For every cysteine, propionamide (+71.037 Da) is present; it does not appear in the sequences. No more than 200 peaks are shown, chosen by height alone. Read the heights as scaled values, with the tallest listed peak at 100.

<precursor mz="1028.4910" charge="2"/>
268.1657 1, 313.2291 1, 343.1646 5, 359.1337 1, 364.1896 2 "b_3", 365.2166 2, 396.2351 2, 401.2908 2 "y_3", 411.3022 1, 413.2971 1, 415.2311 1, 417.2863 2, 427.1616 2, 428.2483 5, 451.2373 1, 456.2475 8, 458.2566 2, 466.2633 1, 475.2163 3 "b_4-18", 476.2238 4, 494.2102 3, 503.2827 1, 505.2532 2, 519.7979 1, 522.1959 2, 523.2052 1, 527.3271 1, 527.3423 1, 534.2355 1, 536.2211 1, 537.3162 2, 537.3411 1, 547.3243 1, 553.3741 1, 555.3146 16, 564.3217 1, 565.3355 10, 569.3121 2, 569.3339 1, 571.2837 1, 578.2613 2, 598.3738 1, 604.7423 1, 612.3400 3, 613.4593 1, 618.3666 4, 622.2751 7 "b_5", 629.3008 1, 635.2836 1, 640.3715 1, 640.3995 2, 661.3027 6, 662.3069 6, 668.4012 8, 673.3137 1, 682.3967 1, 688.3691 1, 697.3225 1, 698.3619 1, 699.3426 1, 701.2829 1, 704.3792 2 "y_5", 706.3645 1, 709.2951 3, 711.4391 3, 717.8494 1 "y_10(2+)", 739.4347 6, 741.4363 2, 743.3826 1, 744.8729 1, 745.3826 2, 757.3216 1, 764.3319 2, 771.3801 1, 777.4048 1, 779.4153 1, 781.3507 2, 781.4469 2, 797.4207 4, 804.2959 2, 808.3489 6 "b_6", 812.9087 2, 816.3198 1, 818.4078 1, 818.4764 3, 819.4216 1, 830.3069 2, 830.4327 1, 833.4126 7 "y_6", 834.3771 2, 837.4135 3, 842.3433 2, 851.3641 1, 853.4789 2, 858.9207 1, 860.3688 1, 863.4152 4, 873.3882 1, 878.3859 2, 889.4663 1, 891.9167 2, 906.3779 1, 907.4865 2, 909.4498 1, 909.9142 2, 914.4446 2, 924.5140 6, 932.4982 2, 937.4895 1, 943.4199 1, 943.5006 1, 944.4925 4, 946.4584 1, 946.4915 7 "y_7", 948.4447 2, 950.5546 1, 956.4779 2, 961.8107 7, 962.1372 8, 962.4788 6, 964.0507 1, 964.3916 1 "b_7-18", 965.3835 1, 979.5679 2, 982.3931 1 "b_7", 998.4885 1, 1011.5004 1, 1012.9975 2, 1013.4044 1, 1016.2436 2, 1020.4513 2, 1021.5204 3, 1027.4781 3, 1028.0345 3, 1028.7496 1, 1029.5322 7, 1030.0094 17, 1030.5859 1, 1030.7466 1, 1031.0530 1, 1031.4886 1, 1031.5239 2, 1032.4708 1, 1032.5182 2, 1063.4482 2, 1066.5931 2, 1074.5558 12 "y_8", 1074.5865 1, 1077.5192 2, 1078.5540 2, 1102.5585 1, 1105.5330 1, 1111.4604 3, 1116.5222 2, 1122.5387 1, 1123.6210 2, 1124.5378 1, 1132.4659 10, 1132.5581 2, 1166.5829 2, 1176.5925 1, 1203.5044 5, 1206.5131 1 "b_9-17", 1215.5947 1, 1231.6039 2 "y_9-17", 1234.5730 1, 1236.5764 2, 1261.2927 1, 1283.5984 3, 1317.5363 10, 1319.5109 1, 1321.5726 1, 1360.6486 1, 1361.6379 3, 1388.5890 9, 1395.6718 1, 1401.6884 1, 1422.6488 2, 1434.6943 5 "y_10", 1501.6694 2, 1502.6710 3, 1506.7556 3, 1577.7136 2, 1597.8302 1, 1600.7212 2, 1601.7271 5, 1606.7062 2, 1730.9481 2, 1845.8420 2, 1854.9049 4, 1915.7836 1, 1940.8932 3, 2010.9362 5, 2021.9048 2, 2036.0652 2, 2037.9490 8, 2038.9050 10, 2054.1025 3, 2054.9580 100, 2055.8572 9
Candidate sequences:
#1 YVTEEWCQIECELLR (90%)
Calculated monoisotopic mass: 2054.9441 Da
Mass error: +11.3 ppm
Matched intensity: 10%
Bond coverage: 8 of 14
Precursor neutral mass: 2054.967 Da
Order not fixed by the main ion series: Y1-T3, C11-E12, L13-R15

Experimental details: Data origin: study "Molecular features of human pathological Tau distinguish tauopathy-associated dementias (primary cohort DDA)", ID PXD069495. This sample is of Homo sapiens origin. The sample: material: cerebral cortex; clinical group: chronic traumatic encephalopathy; extract: sarkosyl-insoluble fraction. Enzyme used for proteolysis: trypsin. The mass spectrometer was timsTOF Pro.